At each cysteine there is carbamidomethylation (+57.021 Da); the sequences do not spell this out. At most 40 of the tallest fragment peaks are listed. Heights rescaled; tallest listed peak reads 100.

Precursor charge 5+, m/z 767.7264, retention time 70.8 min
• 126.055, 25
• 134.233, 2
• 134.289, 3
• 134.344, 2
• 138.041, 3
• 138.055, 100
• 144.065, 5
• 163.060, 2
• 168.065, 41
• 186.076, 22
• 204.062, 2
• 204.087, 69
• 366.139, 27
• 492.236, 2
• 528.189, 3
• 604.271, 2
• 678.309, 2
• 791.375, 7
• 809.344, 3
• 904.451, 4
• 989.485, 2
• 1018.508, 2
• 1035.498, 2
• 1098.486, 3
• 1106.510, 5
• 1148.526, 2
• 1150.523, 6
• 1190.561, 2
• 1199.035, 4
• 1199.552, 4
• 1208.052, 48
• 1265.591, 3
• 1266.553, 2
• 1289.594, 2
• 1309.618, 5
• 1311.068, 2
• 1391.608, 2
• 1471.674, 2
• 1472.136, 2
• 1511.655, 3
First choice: YRGTAGNALMDGASQLMGEN(HexNAc4Hex5)R [probable]
Molecular formula: C151H248N34O77S2 | Precursor mass error: -0.5 ppm | Share of listed intensity explained: 80% | Source protein: Fibrinogen beta chain (FGB, P02675) | Location: 375-395 | Neutral mass: 3833.596 Da
Peak annotations:
• 126.055, 25 "?"
• 134.233, 2 "?"
• 134.289, 3 "?"
• 134.344, 2 "?"
• 138.041, 3 "?"
• 138.055, 100 "ox HexNAc fragment"
• 144.065, 5 "ox HexNAc fragment"
• 163.060, 2 "?"
• 168.065, 41 "ox HexNAc-2H2O"
• 186.076, 22 "ox HexNAc-H2O"
• 204.062, 2 "?"
• 204.087, 69 "ox HexNAc"
• 366.139, 27 "ox HexHexNAc"
• 492.236, 2 "?"
• 528.189, 3 "ox Hex2HexNAc"
• 604.271, 2 "b12 2+"
• 678.309, 2 "?"
• 791.375, 7 "b8"
• 809.344, 3 "?"
• 904.451, 4 "b9"
• 989.485, 2 "?"
• 1018.508, 2 "?"
• 1035.498, 2 "b10"
• 1098.486, 3 "?"
• 1106.510, 5 "Y0 2+"
• 1148.526, 2 "?"
• 1150.523, 6 "b11"
• 1190.561, 2 "?"
• 1199.035, 4 "?"
• 1199.552, 4 "?"
• 1208.052, 48 "Y1 2+"
• 1265.591, 3 "?"
• 1266.553, 2 "?"
• 1289.594, 2 "?"
• 1309.618, 5 "?"
• 1311.068, 2 "?"
• 1391.608, 2 "?"
• 1471.674, 2 "?"
• 1472.136, 2 "?"
• 1511.655, 3 "?"

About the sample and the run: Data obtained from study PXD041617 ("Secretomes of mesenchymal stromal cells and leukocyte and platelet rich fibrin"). The origin of the sample is Homo sapiens. Sample conditions: material: L-PRF conditioned medium; extract: conditioned medium, 3 kDa ultrafiltration. Proteins were proteolysed with trypsin. Fragment spectra were generated by HCD and measured on LTQ Orbitrap Elite.